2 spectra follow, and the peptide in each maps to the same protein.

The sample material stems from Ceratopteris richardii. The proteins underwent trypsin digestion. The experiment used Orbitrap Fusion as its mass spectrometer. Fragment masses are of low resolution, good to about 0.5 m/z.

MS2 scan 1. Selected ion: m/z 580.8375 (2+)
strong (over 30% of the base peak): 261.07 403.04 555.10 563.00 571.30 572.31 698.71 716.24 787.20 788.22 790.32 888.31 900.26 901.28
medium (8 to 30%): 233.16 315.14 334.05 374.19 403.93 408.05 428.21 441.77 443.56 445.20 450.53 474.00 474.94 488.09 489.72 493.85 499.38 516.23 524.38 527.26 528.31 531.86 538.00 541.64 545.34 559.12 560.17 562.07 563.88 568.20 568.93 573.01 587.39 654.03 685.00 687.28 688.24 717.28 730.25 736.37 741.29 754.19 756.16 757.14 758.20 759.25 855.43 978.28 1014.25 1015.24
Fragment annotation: 900.26 y9 | 787.20 y8 | 403.04 y4 | 261.07 b2 | 901.28 y9 M+1 | 788.22 y8 M+1 | 716.24 y7 | 758.20 b7 | 474.00 y5 | 374.19 b3 | 445.20 b4 | 687.28 b6 | 1014.25 b10 | 717.28 y7 M+1 | 524.38 y10^2+ | 403.93 y4 M+1
Suggested sequence: LFIAELANAAK - 0.99

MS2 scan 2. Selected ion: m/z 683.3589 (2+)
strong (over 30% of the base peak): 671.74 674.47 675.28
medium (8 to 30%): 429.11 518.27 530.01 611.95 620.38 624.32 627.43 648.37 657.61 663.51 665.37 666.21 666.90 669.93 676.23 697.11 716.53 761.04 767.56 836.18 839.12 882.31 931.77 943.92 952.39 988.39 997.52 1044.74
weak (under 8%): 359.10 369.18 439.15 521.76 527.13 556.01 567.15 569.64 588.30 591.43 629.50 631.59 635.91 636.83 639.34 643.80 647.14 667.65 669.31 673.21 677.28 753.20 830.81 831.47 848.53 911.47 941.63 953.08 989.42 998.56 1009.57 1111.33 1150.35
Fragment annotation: 674.47 precursor-H2O^2+ | 839.12 y8 | 997.52 y10 | 518.27 y5 | 998.56 y10 M+1 | 591.43 y12^2+ | 527.13 b6 | 848.53 b9 | 369.18 b4 | 588.30 y6-NH3
Suggested sequence: AIALGTYASGNATR - 0.99

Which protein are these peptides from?
HECT-type E3 ubiquitin transferase (KP509_29G011900, A0A8T2R5R0).